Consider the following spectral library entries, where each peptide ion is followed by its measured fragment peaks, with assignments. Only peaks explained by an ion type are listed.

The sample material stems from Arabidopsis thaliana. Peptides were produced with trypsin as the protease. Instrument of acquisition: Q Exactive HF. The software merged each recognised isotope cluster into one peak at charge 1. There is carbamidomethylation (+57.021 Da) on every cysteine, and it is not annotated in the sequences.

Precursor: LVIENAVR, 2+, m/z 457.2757
(72.081 25.04) imm(V)
(84.045 11.94) imm(E-H2O)
(86.097 100.00) imm(L/I)
(175.119 12.03) y1
(185.165 76.17) a2
(213.160 34.48) b2
(215.139 5.65) IE-CO internal
(243.134 6.82) IE internal
(459.267 17.14) y4
(588.309 24.08) y5
(701.395 56.29) y6
Chance of being right: 0.98